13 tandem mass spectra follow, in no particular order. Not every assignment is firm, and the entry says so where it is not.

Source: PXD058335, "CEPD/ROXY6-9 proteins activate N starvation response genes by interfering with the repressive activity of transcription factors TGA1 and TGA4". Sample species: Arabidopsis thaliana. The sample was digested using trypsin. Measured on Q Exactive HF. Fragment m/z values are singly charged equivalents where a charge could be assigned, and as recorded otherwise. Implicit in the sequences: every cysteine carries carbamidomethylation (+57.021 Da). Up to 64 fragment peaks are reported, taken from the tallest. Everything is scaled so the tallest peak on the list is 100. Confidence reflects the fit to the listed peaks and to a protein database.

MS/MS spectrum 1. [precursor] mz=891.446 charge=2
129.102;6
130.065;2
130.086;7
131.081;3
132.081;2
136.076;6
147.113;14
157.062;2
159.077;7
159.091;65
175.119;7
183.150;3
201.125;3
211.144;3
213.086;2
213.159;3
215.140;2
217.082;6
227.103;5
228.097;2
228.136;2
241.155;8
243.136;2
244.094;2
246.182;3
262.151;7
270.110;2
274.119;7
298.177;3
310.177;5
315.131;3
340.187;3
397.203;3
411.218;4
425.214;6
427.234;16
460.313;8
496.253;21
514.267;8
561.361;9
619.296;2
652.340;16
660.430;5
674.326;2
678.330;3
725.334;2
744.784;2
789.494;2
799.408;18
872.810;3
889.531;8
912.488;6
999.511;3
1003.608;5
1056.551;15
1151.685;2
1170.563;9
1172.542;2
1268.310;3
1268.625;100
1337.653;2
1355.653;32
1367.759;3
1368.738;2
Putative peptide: [Formyl]-VIWSPDGSLFGVAYSR [high, 90%]
PTMs: formylation on the N-terminus; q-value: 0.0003; Observed mass: 1780.877 Da
Matched peaks:
136.076 imm Y
159.091 imm W
175.119 y1
201.125 int SL
213.086 int PD
213.159 a2
228.136 int GVA
241.155 b2
262.151 y2
270.110 int PDG
274.119 int WS
425.214 y3
427.234 b3
496.253 y4
514.267 b4
652.340 y6
678.330 y13(2+)
799.408 y7
912.488 y8
1056.551 y10
1268.625 y12
1337.653 y13-H2O
1355.653 y13

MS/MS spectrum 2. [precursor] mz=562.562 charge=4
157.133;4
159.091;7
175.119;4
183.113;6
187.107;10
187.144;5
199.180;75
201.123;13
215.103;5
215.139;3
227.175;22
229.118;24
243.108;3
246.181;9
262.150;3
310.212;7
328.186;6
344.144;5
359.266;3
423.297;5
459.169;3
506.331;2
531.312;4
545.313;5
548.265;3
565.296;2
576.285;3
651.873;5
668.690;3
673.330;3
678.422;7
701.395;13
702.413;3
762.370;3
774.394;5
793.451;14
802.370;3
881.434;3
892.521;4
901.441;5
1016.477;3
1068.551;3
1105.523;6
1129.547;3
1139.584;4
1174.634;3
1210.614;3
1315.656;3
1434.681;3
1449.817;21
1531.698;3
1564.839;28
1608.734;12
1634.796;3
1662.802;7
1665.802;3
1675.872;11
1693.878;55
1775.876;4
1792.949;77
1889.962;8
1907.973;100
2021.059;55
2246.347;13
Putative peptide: LILDVEDFKN[Ammonia-loss]GKVDTAFIVK [moderate, 70%]
Observed mass: 2246.219 Da
Matched peaks:
187.107 int DV-CO
199.180 a2
201.123 int LD-CO
215.103 int DV
227.175 b2
229.118 int LD
246.181 y2
328.186 int LDV
344.144 int DVE
359.266 y3
459.169 int DVED
506.331 y4
565.296 y15(3+)
651.873 y12(2+)
678.422 y6
793.451 y7
892.521 y8
1174.634 y11
1210.614 b11-NH3
1449.817 y13
1564.839 y14
1675.872 y15-H2O
1693.878 y15
1792.949 y16
1889.962 y17-H2O
1907.973 y17
2021.059 y18

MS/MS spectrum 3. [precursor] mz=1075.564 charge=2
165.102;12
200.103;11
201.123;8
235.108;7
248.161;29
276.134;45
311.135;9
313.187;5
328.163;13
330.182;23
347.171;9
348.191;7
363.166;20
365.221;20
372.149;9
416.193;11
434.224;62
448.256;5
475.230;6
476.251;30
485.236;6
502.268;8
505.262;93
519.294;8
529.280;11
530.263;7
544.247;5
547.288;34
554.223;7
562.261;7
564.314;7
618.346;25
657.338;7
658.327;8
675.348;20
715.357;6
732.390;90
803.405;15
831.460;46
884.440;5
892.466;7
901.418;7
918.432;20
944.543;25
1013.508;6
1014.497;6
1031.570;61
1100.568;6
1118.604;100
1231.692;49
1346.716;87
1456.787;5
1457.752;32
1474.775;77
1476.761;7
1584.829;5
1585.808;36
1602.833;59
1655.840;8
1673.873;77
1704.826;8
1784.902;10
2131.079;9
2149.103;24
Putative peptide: LSFQAQQDLSSLVNIAGETK with an M+1 precursor [very high, 99%]
PTMs: none; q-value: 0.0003; Observed mass: 2149.113 Da (M+1 peak)
Matched peaks:
200.103 int QA
201.123 b2
235.108 int SF
248.161 y2
276.134 int FQ
328.163 int QAQ
330.182 b3-H2O
347.171 int FQA
348.191 b3
363.166 int SFQ
372.149 int QQD
434.224 y4
448.256 a4
475.230 int FQAQ
476.251 b4
485.236 int QQDL
505.262 y5
519.294 a5
529.280 b5-H2O
530.263 b5-NH3
547.288 b5
618.346 y6
657.338 b6-H2O
675.348 b6
715.357 y7-NH3
732.390 y7
803.405 b7
831.460 y8
892.466 y17-H2O(2+)
918.432 b8
944.543 y9
1013.508 b9-H2O
1014.497 b9-NH3
1031.570 y10
1118.604 y11
1231.692 y12
1346.716 y13
1457.752 y14-NH3
1474.775 y14
1584.829 y15-H2O
1585.808 y15-NH3
1602.833 y15
1673.873 y16
1784.902 y17-NH3
2149.103 parent

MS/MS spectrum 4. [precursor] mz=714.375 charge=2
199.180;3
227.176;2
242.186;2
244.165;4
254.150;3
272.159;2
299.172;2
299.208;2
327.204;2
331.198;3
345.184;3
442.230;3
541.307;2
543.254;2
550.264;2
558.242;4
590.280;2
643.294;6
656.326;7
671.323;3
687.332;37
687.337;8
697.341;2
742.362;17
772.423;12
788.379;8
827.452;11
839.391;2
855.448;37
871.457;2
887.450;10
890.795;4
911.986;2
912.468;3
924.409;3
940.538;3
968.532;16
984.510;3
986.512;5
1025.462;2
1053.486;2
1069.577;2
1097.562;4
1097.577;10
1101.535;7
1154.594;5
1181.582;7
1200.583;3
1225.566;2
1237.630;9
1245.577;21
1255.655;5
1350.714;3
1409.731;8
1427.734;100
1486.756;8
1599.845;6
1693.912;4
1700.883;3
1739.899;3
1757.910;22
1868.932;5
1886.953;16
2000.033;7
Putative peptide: K[Formyl]GLDVDPTNEALK [low, 40%]
Observed mass: 1426.735 Da
Matched peaks:
242.186 y2-H2O
299.208 a3
327.204 b3
442.230 b4
656.326 b6
772.423 y7
887.450 y8
986.512 y9
1101.535 y10
1427.734 parent

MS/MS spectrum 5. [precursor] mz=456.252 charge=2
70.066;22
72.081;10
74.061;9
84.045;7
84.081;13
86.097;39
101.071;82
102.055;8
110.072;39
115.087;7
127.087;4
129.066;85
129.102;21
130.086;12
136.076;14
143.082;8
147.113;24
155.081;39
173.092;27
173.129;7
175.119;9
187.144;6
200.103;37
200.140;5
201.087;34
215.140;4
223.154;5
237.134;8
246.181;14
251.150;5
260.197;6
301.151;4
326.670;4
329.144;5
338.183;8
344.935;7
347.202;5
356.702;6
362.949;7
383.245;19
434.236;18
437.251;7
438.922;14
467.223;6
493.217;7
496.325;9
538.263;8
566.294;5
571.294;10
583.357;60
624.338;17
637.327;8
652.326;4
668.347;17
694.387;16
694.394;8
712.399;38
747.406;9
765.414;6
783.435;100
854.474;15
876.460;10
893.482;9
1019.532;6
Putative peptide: GAAESLHVK [very high, 99%]
PTMs: none; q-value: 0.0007; Observed mass: 910.489 Da
Matched peaks:
72.081 imm V
84.045 imm E-H2O
84.081 imm K-NH3
86.097 imm L/I
101.071 a2
102.055 imm E
110.072 imm H
115.087 int AA-CO
129.066 b2
129.102 y1-H2O
130.086 y1-NH3
143.082 int AA
147.113 y1
173.092 int AE-CO
200.103 b3
201.087 int AE
223.154 int LH-CO
237.134 int HV
246.181 y2
251.150 int LH
301.151 a4
329.144 b4
338.183 int SLH
356.702 y6(2+)
437.251 int SLHV
467.223 int ESLH
496.325 y4
583.357 y5
694.387 y6-H2O
712.399 y6
783.435 y7
854.474 y8

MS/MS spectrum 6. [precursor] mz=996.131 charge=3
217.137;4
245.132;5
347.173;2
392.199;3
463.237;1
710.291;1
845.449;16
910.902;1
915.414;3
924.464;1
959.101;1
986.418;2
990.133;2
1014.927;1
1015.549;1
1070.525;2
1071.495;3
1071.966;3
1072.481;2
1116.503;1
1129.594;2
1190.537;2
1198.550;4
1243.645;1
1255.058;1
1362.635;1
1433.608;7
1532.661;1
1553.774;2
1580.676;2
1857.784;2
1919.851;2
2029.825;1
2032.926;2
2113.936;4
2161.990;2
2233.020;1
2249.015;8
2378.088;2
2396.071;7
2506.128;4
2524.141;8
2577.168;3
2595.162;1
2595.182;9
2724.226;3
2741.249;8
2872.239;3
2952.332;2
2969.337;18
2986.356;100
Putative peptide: LMFAQFSELVNDFYNNGLPSNLTASR + a potassium ion in place of a proton (+37.956 Da) (site open) [high, 90%]
Observed mass: 2985.371 Da
Matched peaks:
217.137 a2
245.132 b2
347.173 int FAQ
392.199 b3
463.237 b4
845.449 y8
910.902 y16(2+)
990.133 parent-H2O(3+)
1015.549 y10
1072.481 y19-H2O(2+)
1116.503 y20-NH3(2+)
1129.594 y11
1198.550 y21(2+)
1243.645 y12
1362.635 y24-H2O(2+)
1433.608 b12
1553.774 y14
1580.676 b13
1857.784 b15
1919.851 y17
2032.926 y18
2161.990 y19
2249.015 y20
2378.088 y21-H2O
2396.071 y21
2506.128 y22-H2O
2524.141 y22
2577.168 y23-H2O
2595.182 y23
2724.226 y24-H2O
2986.356 parent

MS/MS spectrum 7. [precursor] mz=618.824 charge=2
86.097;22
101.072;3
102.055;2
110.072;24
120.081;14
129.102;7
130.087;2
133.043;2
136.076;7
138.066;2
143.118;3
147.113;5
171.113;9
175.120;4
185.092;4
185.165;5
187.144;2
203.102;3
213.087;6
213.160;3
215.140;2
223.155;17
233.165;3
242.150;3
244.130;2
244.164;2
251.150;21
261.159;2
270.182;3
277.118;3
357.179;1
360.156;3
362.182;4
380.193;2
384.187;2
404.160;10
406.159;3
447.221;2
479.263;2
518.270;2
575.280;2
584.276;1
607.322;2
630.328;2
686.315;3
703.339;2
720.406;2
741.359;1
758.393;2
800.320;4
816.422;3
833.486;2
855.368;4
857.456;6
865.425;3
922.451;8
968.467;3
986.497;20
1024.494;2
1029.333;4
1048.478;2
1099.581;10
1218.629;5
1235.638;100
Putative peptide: HLEVQLLCD[Dehydrated]K [high, 90%]
PTMs: dehydration on D9; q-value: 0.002; Observed mass: 1235.633 Da
Matched peaks:
86.097 imm L/I
101.072 imm Q
102.055 imm E
110.072 imm H
129.102 y1-H2O
130.087 y1-NH3
133.043 imm C(cam)
147.113 y1
223.155 a2
244.130 y2
251.150 b2
357.179 int EVQ
362.182 b3-H2O
380.193 b3
404.160 y3
479.263 b4
607.322 b5
630.328 y5
720.406 b6
741.359 y6-NH3
758.393 y6
833.486 b7
857.456 y7
986.497 y8
1099.581 y9

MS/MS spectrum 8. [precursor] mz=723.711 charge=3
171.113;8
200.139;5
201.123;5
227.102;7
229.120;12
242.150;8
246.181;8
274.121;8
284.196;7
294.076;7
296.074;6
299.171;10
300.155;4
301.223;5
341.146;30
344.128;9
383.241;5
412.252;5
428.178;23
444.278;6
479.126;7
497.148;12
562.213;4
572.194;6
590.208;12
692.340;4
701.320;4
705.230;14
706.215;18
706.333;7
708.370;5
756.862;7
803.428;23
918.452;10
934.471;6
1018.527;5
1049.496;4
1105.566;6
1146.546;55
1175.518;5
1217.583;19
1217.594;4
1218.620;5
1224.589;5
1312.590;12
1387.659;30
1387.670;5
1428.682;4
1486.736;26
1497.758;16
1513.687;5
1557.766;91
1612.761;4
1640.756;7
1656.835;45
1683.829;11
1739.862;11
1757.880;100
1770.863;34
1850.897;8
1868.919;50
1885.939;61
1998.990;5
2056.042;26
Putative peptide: LGIQTVAVYSDAD[Dehydrated]RDSLHVK [very low, 35%]; LGIQTVAVYSDADRD[Dehydrated]SLHVK [very low, 35%]; LGIQTVAVYSD[Dehydrated]ADRDSLHVK [very low, 10%]
Too few site-determining ions to place the modification firmly.
Observed mass: 2168.111 Da
Matched peaks (top candidate):
171.113 b2
201.123 int TV
242.150 int IQ
246.181 y2
284.196 b3
299.171 int GIQ
383.241 y3
412.252 b4
934.471 y8-NH3
1224.589 y11
1387.659 y12
1486.736 y13
1557.766 y14
1656.835 y15
1739.862 y16-H2O
1757.880 y16
1868.919 y17-NH3
1885.939 y17
2056.042 y19

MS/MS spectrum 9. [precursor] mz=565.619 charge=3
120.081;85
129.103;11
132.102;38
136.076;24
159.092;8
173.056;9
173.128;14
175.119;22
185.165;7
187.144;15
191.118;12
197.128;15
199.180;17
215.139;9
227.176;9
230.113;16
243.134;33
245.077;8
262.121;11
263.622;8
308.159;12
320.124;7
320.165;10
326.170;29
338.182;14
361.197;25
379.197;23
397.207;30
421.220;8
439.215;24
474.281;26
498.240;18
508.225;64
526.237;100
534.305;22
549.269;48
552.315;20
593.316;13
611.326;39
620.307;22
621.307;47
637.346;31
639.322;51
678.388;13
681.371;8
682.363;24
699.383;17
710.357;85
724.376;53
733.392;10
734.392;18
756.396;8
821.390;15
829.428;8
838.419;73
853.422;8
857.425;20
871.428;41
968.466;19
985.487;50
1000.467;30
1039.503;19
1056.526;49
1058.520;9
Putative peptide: RN[Ammonia-loss]GQSIAFNSYIWR [low, 50%]; RNGQ[Ammonia-loss]SIAFNSYIWR [very low, 20%]
Too few site-determining ions to place the modification firmly.
Observed mass: 1693.835 Da
Matched peaks (top candidate):
120.081 imm F
136.076 imm Y
159.092 imm W
175.119 y1
262.121 int FN
263.622 b5(2+)
320.165 b6(2+)
361.197 y2
474.281 y3
498.240 a5
508.225 b5-H2O
526.237 b5
611.326 a6
620.307 y10-NH3(2+)
621.307 b6-H2O
637.346 y4
639.322 b6
682.363 a7
710.357 b7
724.376 y5
821.390 y6-NH3
829.428 a8
838.419 y6
857.425 b8
968.466 y7-NH3
985.487 y7
1039.503 y8-NH3
1056.526 y8

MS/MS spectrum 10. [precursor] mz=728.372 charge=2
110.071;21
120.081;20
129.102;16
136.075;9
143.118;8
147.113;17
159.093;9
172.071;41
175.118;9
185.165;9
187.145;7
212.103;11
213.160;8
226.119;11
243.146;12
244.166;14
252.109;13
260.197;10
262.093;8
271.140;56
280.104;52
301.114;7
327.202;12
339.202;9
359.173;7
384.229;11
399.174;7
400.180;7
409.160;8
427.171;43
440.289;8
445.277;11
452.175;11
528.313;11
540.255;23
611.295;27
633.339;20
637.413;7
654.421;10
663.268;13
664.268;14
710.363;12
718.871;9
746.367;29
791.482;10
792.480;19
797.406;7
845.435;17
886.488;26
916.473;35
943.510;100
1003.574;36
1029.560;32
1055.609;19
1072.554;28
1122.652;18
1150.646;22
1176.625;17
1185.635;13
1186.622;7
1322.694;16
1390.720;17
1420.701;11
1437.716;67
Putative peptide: [Formyl]-NHFLAVGEDGQIK [high, 85%]
PTMs: formylation on the N-terminus; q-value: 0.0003; Observed mass: 1454.729 Da
Matched peaks:
110.071 imm H
120.081 imm F
129.102 y1-H2O
147.113 y1
252.109 a2
260.197 y2
262.093 b2-H2O
280.104 b2
301.114 int DGQ
399.174 a3
409.160 b3-H2O
427.171 b3
445.277 y4
540.255 b4
611.295 b5
710.363 b6
746.367 y7
845.435 y8
916.473 y9
1029.560 y10
1176.625 y11

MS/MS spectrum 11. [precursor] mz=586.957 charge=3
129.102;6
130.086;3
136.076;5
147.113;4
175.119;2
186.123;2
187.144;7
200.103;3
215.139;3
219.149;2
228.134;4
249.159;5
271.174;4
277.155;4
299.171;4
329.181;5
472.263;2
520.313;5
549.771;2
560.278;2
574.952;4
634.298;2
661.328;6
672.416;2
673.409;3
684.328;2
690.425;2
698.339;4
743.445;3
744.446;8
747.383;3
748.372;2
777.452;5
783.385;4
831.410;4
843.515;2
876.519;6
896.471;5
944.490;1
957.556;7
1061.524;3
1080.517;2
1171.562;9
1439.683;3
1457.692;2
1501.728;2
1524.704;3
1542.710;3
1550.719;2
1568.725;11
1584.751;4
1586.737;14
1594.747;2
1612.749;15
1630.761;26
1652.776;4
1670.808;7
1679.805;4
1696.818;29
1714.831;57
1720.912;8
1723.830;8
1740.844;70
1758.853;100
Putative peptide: not identified
Observed mass: 1757.849 Da

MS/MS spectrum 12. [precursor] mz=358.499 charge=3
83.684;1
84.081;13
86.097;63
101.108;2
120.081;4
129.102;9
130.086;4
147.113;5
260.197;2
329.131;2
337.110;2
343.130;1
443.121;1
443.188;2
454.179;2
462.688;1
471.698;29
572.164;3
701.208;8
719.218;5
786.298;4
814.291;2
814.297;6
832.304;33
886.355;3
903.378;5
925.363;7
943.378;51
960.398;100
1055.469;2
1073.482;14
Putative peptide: IGAFEEELK, carrying a calcium ion in place of two protons (+37.947 Da) at an undetermined site [high, 90%]
Observed mass: 1072.475 Da
Matched peaks:
84.081 imm K-NH3
86.097 imm L/I
101.108 imm K
120.081 imm F
129.102 y1-H2O
130.086 y1-NH3
147.113 y1
260.197 y2
443.188 y7-H2O(2+)
471.698 y8-H2O(2+)
786.298 a7
814.291 b7
886.355 y7-NH3
903.378 y7
943.378 y8-NH3
960.398 y8
1073.482 parent

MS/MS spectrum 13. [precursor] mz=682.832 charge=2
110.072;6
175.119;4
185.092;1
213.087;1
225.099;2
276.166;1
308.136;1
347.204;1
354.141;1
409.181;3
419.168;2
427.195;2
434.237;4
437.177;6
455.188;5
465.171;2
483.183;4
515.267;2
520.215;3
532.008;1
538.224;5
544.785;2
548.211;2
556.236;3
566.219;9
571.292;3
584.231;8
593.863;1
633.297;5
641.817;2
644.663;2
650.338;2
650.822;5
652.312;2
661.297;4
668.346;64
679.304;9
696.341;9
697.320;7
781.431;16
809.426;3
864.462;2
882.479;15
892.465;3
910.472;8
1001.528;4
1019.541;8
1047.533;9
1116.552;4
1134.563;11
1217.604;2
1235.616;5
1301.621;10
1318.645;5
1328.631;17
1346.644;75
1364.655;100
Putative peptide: ETS[Formyl]HTLPHSATR [moderate, 80%]; ETSHT[Formyl]LPHSATR [very low, 10%]
Too few site-determining ions to place the modification firmly.
Source protein: Phenylalanine ammonia-lyase 1 (PAL1, P35510); Protein's organism: Arabidopsis thaliana; Observed mass: 1363.649 Da
Matched peaks (top candidate):
110.072 imm H
175.119 y1
213.087 b2-H2O
276.166 y2
347.204 y3
354.141 int TS[Formyl]H
434.237 y4
455.188 a4
465.171 b4-H2O
483.183 b4
556.236 a5
566.219 b5-H2O
571.292 y5
584.231 b5
650.338 y6-H2O
668.346 y6
679.304 b6-H2O
697.320 b6
781.431 y7
864.462 y8-H2O
882.479 y8
1001.528 y9-H2O
1019.541 y9
1116.552 y10-H2O
1134.563 y10
1217.604 y11-H2O
1235.616 y11
1364.655 parent